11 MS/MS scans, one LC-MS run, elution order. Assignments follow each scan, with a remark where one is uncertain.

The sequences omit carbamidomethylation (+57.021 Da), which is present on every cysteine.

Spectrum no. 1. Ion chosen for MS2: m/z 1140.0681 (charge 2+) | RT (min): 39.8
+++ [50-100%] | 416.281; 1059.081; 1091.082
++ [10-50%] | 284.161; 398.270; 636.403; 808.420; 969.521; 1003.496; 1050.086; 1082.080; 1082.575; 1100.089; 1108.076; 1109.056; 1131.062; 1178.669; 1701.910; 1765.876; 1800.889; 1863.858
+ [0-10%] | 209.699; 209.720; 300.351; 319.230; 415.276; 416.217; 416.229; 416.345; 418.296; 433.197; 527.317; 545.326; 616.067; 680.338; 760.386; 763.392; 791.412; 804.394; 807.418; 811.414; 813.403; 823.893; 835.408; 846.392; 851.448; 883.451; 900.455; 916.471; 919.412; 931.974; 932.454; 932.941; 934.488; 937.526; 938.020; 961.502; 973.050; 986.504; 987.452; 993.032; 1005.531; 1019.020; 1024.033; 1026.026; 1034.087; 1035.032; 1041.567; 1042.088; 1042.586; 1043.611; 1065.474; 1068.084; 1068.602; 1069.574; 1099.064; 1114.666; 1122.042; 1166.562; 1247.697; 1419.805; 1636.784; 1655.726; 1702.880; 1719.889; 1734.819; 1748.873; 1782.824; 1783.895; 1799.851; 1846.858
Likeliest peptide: ATAPQTQHVS[+79.9663]PM[+15.9949]R[+6.0201]QVEPPAK[+4.0251], strong, 90%
Modified residues: phosphorylation on S10, oxidation on M12, a heavy SILAC label on R13 and a SILAC label on K20 | Chemical formula: C87[13C]6H150[2H]4N29O33PS | Calculated monoisotopic mass: 2278.1175 Da | Explained intensity: 49% | Measured neutral mass: 2278.122 Da
Identified fragments:
319.230  y3+
398.270  y4-H2O+
416.281  y4+
527.317  y5-H2O+
545.326  y5+
680.338  b7-H2O+
763.392  int PM[+15.9949]R[+6.0201]QVE
791.412  y13++
807.418  a8+
835.408  b8+
883.451  b16-H3PO4++
916.471  b9-H2O+
931.974  b17-H3PO4++
934.488  b9+
969.521  y17-H3PO4++
1003.496  b10-H3PO4+
1091.082  prec-H3PO4++
1108.076  prec-CH4SO++
1114.666  y10-CH4SO+
1131.062  prec-H2O++
1178.669  y10+
1247.697  y11-H3PO4+
1734.819  b15+
1765.876  b16-H3PO4+
1846.858  b16-NH3+
1863.858  b16+

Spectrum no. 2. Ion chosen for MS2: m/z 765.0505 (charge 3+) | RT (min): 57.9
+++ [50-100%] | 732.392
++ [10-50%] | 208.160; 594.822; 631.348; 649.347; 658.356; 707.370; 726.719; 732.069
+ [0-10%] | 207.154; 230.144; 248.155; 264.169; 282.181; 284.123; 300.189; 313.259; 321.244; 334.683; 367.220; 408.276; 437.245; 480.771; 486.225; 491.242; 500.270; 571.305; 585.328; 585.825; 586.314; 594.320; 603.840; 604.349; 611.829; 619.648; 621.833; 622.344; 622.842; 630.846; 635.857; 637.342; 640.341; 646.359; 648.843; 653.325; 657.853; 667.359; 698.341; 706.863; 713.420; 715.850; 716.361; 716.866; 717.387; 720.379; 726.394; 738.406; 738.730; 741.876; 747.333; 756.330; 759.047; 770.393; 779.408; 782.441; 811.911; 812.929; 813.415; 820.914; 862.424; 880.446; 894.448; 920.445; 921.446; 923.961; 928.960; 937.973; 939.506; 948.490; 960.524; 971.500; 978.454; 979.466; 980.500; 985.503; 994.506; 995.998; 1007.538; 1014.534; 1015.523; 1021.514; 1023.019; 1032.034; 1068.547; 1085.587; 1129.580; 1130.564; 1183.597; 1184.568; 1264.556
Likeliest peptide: HR[+6.0201]AEAPPLER[+6.0201]EDS[+79.9663]GTFSLGK[+4.0251], very strong, 98%
Modified residues: a heavy SILAC label on R2, a heavy SILAC label on R10, phosphorylation on S13 and a SILAC label on K20 | Chemical formula: C82[13C]12H146[2H]4N29O35P | Calculated monoisotopic mass: 2292.1240 Da | Explained intensity: 49% | Measured neutral mass: 2292.130 Da
Identified fragments:
208.160  y2+
282.181  b2-H2O+
300.189  b2+
321.244  y3+
334.683  b6++
408.276  y4+
500.270  b4+
571.305  b5+
585.328  b10++
585.825  b10++ 13C
594.822  y11-H3PO4++
631.348  int PLER[+6.0201]E
707.370  b12++
713.420  y7+
732.392  prec-H3PO4+++
741.876  b13-H3PO4++
759.047  prec-H2O+++
770.393  b14-H3PO4++
782.441  y8-H3PO4+
812.929  y15-H3PO4++
820.914  b15-H3PO4++
894.448  b16-H3PO4++
937.973  b17-H3PO4++
948.490  y18-H3PO4++
994.506  b18-H3PO4++
1007.538  b9+
1023.019  b19-H3PO4++

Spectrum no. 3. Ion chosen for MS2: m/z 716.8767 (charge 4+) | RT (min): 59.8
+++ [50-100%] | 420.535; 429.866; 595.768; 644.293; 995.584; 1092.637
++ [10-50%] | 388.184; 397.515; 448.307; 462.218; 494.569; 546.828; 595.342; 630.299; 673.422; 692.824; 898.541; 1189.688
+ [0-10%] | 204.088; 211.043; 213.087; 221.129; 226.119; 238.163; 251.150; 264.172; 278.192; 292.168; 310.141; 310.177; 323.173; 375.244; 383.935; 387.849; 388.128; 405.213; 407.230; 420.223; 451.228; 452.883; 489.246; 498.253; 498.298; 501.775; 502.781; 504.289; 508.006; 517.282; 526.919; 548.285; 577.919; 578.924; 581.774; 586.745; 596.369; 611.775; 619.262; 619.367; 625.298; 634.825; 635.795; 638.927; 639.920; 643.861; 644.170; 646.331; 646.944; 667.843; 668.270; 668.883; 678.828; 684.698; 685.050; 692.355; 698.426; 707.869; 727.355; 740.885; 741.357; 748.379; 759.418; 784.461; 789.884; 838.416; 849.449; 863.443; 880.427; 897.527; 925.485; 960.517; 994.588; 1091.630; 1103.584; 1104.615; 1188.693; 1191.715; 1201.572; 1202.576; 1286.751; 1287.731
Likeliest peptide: VISHDR[+6.0201]DS[+79.9663]PPPPPPPPPPPQPQPSLK[+4.0251], moderate, 80% / VIS[+79.9663]HDR[+6.0201]DSPPPPPPPPPPPQPQPSLK[+4.0251], very weak, 10%
The doubt is over which residue is modified.
Measured neutral mass: 2863.478 Da
Identified fragments, assuming the first:
226.119  int PQ
292.168  int PPP
323.173  int PPQ
397.515  b10+++
420.223  int PPPQ
429.866  b11+++
448.307  y4+
451.228  int PQPQ
462.218  b12+++
494.569  b13+++
498.253  b9-H3PO4++
498.298  y9++
526.919  b14+++
546.828  y10++
548.285  int PPQPQ
595.342  y11++
595.768  b10++
643.861  y12++
644.293  b11++
673.422  y6+
692.355  b13-H3PO4++
692.824  b12++
740.885  b14-H3PO4++
741.357  b13++
784.461  y7-NH3+
789.884  b14++
838.416  b15++
898.541  y8+
995.584  y9+
1092.637  y10+
1189.688  y11+
1286.751  y12+

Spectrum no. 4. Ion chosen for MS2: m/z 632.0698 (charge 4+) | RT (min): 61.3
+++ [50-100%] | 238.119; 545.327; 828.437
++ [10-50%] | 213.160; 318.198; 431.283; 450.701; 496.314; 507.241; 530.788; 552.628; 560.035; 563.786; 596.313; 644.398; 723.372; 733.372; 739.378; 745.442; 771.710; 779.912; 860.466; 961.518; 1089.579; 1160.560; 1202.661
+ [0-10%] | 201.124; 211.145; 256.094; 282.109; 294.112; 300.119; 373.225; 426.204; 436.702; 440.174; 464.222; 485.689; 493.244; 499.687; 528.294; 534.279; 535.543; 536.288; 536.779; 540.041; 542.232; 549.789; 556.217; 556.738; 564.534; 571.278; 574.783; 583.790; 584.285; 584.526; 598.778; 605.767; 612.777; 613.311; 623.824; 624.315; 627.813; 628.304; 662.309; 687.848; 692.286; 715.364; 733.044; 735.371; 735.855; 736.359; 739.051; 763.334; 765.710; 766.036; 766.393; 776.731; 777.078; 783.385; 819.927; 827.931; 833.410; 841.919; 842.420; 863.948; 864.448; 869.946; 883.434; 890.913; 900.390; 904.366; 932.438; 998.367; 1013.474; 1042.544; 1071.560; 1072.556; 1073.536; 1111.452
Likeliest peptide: VLAT[+79.9663]EDR[+6.0201]SDHLIQTDTVNLHR[+6.0201], weak, 55% / VLATEDR[+6.0201]S[+79.9663]DHLIQTDTVNLHR[+6.0201], weak, 40%
The doubt is over which residue is modified.
Measured neutral mass: 2524.250 Da
Identified fragments, assuming the first:
213.160  b2+
318.198  y2+
373.225  y6++
431.283  y3+
528.294  y4-NH3+
536.288  y9-H2O++
536.779  y9-NH3++
545.327  y4+
605.767  b10++
613.311  b11-H3PO4++
627.813  prec-NH3++++
644.398  y5+
662.309  b11++
745.442  y6+
771.710  y19+++
827.931  y14++
833.410  b14++
841.919  b15-H3PO4++
842.420  prec+++
860.466  y7+
890.913  b15++
932.438  b16-H2O++
961.518  y8+
1071.560  y9-H2O+
1072.556  y9-NH3+
1089.579  y9+
1202.661  y10+

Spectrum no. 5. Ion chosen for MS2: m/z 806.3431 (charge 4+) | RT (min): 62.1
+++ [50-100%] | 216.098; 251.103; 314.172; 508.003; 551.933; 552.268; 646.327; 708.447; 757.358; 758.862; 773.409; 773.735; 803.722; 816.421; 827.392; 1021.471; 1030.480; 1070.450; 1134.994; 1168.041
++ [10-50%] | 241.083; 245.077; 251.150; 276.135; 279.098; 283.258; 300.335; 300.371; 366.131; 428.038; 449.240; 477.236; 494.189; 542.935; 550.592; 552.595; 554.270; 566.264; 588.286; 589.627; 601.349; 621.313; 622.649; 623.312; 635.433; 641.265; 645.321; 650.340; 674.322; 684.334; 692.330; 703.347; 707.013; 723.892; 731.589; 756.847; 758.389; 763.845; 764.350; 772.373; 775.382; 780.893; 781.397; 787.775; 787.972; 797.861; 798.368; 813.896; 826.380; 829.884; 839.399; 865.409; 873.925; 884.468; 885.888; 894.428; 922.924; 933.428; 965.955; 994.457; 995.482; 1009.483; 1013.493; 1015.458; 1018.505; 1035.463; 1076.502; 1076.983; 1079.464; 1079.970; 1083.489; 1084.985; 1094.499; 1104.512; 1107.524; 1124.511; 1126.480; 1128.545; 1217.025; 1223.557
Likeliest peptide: VVDYSQFQES[+79.9663]DDADEDYGR[+6.0201]DS[+79.9663]GPPTK[+4.0251]K[+4.0251], strong, 85%
Modified residues: phosphorylation on S10, a heavy SILAC label on R19, phosphorylation on S21, a SILAC label on K26 and a SILAC label on K27 | Chemical formula: C123[13C]6H184[2H]8N34O58P2 | Calculated monoisotopic mass: 3221.3298 Da | Explained intensity: 20% | Measured neutral mass: 3221.343 Da
Identified fragments:
283.258  y2+
314.172  b3+
449.240  a4+
477.236  b4+
601.349  y11-H3PO4++
635.433  y6+
650.340  y11++
674.322  b6-H2O+
692.330  b6+
763.845  y13-NH3++
764.350  y13-NH3++ 13C
772.373  y13++
780.893  y14-H3PO4++
781.397  y14-H3PO4++ 13C
816.421  y15-H3PO4++
829.884  y14++
839.399  b7+
865.409  y15++
873.925  y16-H3PO4++
922.924  y16++
1079.464  b9-NH3+
1217.025  y21-H3PO4++

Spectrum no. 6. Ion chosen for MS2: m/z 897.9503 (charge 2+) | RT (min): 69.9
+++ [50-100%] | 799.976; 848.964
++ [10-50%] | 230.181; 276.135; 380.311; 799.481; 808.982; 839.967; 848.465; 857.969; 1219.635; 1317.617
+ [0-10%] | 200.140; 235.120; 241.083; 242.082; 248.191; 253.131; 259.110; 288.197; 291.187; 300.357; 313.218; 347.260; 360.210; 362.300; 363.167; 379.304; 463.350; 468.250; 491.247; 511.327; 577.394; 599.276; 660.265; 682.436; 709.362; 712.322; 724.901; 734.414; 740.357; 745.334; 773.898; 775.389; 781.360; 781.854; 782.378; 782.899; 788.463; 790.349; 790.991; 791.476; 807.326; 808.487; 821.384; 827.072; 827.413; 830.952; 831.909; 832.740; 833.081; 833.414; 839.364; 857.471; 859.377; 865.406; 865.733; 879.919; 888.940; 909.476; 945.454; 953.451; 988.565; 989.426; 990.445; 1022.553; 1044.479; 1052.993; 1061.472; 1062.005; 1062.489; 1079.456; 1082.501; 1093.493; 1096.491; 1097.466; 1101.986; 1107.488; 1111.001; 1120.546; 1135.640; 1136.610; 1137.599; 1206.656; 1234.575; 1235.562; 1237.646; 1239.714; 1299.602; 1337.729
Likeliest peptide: R[+6.0201]QS[+79.9663]MAFSILNT[+79.9663]PK[+4.0251]K[+4.0251], very strong, 99%
Modified residues: a heavy SILAC label on R1, phosphorylation on S3, phosphorylation on T11, a SILAC label on K13 and a SILAC label on K14 | Chemical formula: C65[13C]6H115[2H]8N21O26P2S | Calculated monoisotopic mass: 1793.8848 Da | Explained intensity: 37% | Measured neutral mass: 1793.886 Da
Identified fragments:
291.187  b2+
360.210  b3-H3PO4+
362.300  y3-H2O+
380.311  y3+
463.350  y4-H3PO4+
491.247  b4-H3PO4+
577.394  y5-H3PO4+
660.265  b5+
709.362  b6-H3PO4+
773.898  b13-H3PO4++
788.463  y6+
807.326  b6+
848.964  prec-H3PO4++
888.940  prec-H2O++
909.476  b8-H3PO4+
988.565  y8+
989.426  b8-H2O+
1022.553  b9-H3PO4+
1120.546  b9+
1135.640  y9+
1136.610  b10-H3PO4+
1206.656  y10+
1234.575  b10+
1239.714  y11-H3PO4+
1317.617  b11-H3PO4+
1337.729  y11+

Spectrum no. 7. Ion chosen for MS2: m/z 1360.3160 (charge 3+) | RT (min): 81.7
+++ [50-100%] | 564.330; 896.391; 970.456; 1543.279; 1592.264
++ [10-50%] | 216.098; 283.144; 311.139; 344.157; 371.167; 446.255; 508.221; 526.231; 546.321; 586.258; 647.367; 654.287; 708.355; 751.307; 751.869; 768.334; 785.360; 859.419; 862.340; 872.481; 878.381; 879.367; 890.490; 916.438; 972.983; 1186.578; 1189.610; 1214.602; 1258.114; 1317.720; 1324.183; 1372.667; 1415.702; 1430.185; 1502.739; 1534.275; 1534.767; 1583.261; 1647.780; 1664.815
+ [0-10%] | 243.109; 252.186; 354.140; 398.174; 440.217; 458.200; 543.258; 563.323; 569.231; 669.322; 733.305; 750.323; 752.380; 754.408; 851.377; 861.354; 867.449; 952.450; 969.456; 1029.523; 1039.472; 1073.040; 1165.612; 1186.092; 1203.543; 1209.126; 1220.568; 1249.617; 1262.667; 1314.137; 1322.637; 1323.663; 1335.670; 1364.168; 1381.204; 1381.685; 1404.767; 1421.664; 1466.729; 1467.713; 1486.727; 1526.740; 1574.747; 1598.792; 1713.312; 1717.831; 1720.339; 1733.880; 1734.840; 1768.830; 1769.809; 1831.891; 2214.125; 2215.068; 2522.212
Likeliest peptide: FYSQQNQPNLDTQSGPESLLNSQSPESK[+4.0251]PQT[+79.9663]PSQTK[+4.0251], strong, 95%
Modified residues: a SILAC label on K28, phosphorylation on T31 and a SILAC label on K36 | Chemical formula: C169H257[2H]8N48O67P | Calculated monoisotopic mass: 4077.9044 Da | Explained intensity: 74% | Measured neutral mass: 4077.926 Da
Identified fragments:
216.098  int SQ
243.109  int QN
252.186  y2+
283.144  a2+
311.139  b2+
344.157  int SQQ
371.167  int QQN
398.174  b3+
440.217  int PNLD
446.255  int PESK[+4.0251]
458.200  int SQQN
508.221  b4-H2O+
526.231  b4+
546.321  y5-H2O+
564.330  y5+
647.367  y6-H3PO4+
654.287  b5+
669.322  int PNLDTQ
708.355  y12++
750.323  b6-H2O+
751.307  b6-NH3+
751.869  y13++
768.334  b6+
859.419  y15++
867.449  y16-H3PO4++
872.481  y8-H3PO4+
878.381  b7-H2O+
879.367  b7-NH3+
896.391  b7+
916.438  y16++
952.450  y8-H2O+
970.456  y8+
972.983  y17++
1029.523  y18++
1073.040  y19++
1165.612  y22-H3PO4++
1186.092  y21++
1189.610  y10+
1203.543  b10-NH3+
1209.126  y23-H3PO4++
1214.602  y22++
1220.568  b10+
1258.114  y23++
1317.720  y12-H3PO4+
1364.168  y25-NH3++
1372.667  y25++
1381.204  y26-H3PO4++
1404.767  y13-H3PO4+
1415.702  y12+
1421.664  y26-NH3++
1430.185  y26++
1486.727  y27++
1502.739  y13+
1543.279  y29-H3PO4++
1583.261  y29-H2O++
1592.264  y29++
1647.780  y30-NH3++
1713.312  y31++
1717.831  y15+
1733.880  y16-H3PO4+
1768.830  y32-NH3++
1831.891  y16+

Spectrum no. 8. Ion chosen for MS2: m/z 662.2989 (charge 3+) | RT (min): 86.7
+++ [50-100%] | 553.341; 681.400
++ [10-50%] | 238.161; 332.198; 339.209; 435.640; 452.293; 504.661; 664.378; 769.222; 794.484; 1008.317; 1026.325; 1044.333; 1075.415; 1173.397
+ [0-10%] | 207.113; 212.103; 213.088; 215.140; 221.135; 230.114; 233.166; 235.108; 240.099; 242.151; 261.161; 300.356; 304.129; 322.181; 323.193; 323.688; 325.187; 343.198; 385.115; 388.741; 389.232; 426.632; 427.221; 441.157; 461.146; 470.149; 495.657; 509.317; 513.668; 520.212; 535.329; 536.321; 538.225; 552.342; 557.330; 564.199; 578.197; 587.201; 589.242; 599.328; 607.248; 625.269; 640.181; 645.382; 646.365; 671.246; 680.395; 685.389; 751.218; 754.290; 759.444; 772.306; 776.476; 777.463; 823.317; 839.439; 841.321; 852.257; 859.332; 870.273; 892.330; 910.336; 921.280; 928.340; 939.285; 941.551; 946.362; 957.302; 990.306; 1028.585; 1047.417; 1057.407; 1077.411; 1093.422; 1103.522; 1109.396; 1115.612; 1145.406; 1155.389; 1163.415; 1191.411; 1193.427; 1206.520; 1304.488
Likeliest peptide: M[+15.9949]SS[+79.9663]HTETSSFLQTLTGR[+6.0201], weak, 45% / M[+15.9949]S[+79.9663]SHTETSSFLQTLTGR[+6.0201], weak, 45% / M[+15.9949]SSHT[+79.9663]ETSSFLQTLTGR[+6.0201], very weak, 5%
The doubt is over which residue is modified.
Measured neutral mass: 1983.875 Da
Identified fragments, assuming the first:
207.113  int SF-CO
212.103  int QT-H2O
215.140  int TL
221.135  y2-NH3+
230.114  int QT
233.166  int FL-CO
235.108  int SF
238.161  y2+
242.151  int LQ
261.161  int FL
322.181  y3-NH3+
325.187  int LQT-H2O
332.198  y6-H2O++
339.209  y3+
343.198  int LQT
385.115  b6++
388.741  y7-H2O++
389.232  y7-NH3++
426.632  b7-H2O++
435.640  b7++
441.157  b4-H3PO4+
452.293  y4+
470.149  b8-H2O++
513.668  b9-H2O++
535.329  y5-H2O+
553.341  y5+
587.201  b10-H2O++
640.181  b5+
664.378  y6-NH3+
671.246  b6-H3PO4+
681.400  y6+
751.218  b6-H2O+
769.222  b6+
776.476  y7-H2O+
777.463  y7-NH3+
794.484  y7+
852.257  b7-H2O+
859.332  b8-H3PO4+
870.273  b7+
939.285  b8-H2O+
941.551  y8+
946.362  b9-H3PO4+
957.302  b8+
1026.325  b9-H2O+
1028.585  y9+
1044.333  b9+
1093.422  b10-H3PO4+
1115.612  y10+
1163.415  a10+
1173.397  b10-H2O+
1191.411  b10+
1206.520  b11-H3PO4+
1304.488  b11+

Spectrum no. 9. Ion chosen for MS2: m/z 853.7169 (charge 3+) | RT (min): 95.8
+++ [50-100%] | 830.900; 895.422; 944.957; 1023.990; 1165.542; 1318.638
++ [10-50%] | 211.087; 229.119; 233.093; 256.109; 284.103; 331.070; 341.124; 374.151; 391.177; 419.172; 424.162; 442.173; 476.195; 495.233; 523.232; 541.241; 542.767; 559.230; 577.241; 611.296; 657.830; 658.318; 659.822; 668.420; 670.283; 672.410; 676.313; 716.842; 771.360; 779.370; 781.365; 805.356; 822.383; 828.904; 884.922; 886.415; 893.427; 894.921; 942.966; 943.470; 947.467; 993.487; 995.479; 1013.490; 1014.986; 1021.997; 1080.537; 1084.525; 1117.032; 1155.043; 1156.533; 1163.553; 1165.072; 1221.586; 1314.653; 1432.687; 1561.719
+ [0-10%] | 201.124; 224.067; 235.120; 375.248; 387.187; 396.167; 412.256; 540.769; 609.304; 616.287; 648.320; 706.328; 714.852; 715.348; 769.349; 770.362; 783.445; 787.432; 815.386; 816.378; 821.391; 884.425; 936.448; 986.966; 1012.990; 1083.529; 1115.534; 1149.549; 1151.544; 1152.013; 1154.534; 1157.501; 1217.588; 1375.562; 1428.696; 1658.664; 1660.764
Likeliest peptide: YS[+79.9663]WGTVEVENPHHCDFLNLR[+6.0201], very strong, 99%
Modified residues: phosphorylation on S2 and a heavy SILAC label on R20 | Chemical formula: C104[13C]6H158N31O36PS | Calculated monoisotopic mass: 2558.1145 Da | Explained intensity: 27% | Measured neutral mass: 2558.129 Da
Identified fragments:
233.093  b2-H3PO4+
331.070  b2+
387.187  int GTVE
419.172  b3-H3PO4+
476.195  b4-H3PO4+
540.769  y8++
577.241  b5-H3PO4+
609.304  y9++
657.830  y10++
668.420  y5+
676.313  b6-H3PO4+
706.328  y11-NH3++
714.852  y11++
715.348  y11++ 13C
770.362  y12-H2O++
779.370  y12++
783.445  y6+
805.356  b7-H3PO4+
828.904  y13++
884.425  y14-H2O++
884.922  y14-NH3++
893.427  y14++
942.966  y15++
943.470  y7+
993.487  y16++
1012.990  y17-H2O++
1013.490  y17-NH3++
1021.997  y17++
1080.537  y8+
1149.549  y19-H3PO4++
1217.588  y9+
1314.653  y10+
1428.696  y11+

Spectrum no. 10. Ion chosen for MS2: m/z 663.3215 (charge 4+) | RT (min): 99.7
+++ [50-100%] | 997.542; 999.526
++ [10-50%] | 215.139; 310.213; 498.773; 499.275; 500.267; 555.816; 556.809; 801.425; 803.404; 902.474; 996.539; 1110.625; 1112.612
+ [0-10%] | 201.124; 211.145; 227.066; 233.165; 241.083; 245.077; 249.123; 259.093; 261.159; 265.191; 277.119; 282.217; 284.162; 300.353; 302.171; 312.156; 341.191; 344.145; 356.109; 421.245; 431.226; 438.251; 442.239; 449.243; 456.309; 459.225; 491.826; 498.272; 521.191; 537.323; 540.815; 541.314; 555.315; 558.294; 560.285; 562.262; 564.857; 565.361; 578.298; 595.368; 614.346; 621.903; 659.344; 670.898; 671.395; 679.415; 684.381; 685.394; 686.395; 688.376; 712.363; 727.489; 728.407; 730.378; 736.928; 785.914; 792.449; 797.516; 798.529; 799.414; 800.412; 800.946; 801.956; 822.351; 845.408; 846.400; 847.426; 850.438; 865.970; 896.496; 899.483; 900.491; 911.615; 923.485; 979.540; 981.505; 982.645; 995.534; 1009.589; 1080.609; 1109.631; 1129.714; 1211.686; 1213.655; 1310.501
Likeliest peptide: TSLFEEDEEDDLFAIAK[+4.0251]DS[+79.9663]QK[+4.0251]K[+4.0251], strong, 90%
Modified residues: a SILAC label on K17, phosphorylation on S19, a SILAC label on K21 and a SILAC label on K22 | Chemical formula: C111H161[2H]12N26O46P | Calculated monoisotopic mass: 2649.2488 Da | Explained intensity: 12% | Measured neutral mass: 2649.257 Da
Identified fragments:
284.162  b3-H2O+
302.171  b3+
421.245  a4+
431.226  b4-H2O+
449.243  b4+
456.309  y8-H3PO4++
491.826  y9-H3PO4++
540.815  y9++
565.361  y10-H3PO4++
595.368  y5-H3PO4+
614.346  y10++
621.903  y11-H3PO4++
670.898  y11++
671.395  y11++ 13C
679.415  y12-H3PO4++
727.489  y6-H3PO4+
728.407  y12++
736.928  y13-H3PO4++
785.914  y13++
798.529  y7-H3PO4+
822.351  b7+
850.438  y14++
865.970  y15-H3PO4++
896.496  y7+
911.615  y8-H3PO4+
923.485  y16-H3PO4++
982.645  y9-H3PO4+
1009.589  y8+
1080.609  y9+
1129.714  y10-H3PO4+
1310.501  b11+

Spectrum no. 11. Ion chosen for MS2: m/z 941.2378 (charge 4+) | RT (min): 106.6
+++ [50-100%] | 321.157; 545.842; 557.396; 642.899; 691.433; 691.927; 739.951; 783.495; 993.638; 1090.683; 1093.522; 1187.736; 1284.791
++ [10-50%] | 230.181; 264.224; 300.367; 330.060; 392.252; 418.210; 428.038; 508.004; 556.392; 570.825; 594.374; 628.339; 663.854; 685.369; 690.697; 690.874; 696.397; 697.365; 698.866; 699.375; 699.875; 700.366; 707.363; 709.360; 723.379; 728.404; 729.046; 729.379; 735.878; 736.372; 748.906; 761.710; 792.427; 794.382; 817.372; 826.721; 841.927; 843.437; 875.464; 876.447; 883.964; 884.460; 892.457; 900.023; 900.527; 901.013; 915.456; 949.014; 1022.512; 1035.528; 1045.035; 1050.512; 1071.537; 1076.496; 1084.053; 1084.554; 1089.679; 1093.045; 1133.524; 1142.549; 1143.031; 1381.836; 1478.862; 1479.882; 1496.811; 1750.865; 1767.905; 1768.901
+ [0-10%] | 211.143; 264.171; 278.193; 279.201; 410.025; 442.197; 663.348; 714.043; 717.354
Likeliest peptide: K[+4.0251]PSK[+4.0251]YPLCSADAAVSTT[+79.9663]PPGS[+79.9663]PPPPPPLPEPPVLK[+4.0251], moderate, 80% / K[+4.0251]PSK[+4.0251]YPLCSADAAVST[+79.9663]TPPGS[+79.9663]PPPPPPLPEPPVLK[+4.0251], very weak, 10% / K[+4.0251]PSK[+4.0251]YPLCSADAAVS[+79.9663]TTPPGS[+79.9663]PPPPPPLPEPPVLK[+4.0251], very weak, 10%
The doubt is over which residue is modified.
Measured neutral mass: 3760.922 Da
Identified fragments, assuming the first:
230.181  b2+
264.224  y2+
279.201  y5++
392.252  y7++
545.842  y10++
557.396  y5+
570.825  b10++
594.374  y11++
628.339  b11++
642.899  y12++
663.854  b12++
690.874  b13-NH3++
691.433  y13++
699.375  b13++
699.875  b13++ 13C
739.951  y14++
748.906  b14++
783.495  y7+
792.427  b15++
826.721  b23+++
843.437  y16-NH3++
884.460  b17-H3PO4++
900.023  y18-H3PO4++
900.527  y18-H3PO4++ 13C
949.014  y18++
993.638  y9+
1050.512  b20-NH3++
1090.683  y10+
1093.522  b21-H3PO4++
1133.524  b21-H2O++
1187.736  y11+
1284.791  y12+
1381.836  y13+
1496.811  b14+
1767.905  b17-H3PO4+
1768.901  b17-H3PO4+ 13C

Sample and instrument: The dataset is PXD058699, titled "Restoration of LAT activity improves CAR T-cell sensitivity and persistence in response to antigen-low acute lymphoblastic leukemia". The biological material was derived from Homo sapiens. Experimental condition: strain: Jurkat (CD22BBz CAR clone) co-incubated with NALM6; material: cells; time: 15 min co-incubation; extract: phosphopeptides (TiO2 and Fe-NTA enrichment); fraction: high pH fraction 11. Digestion enzyme: trypsin. Instrument: Q Exactive HF-X, HCD.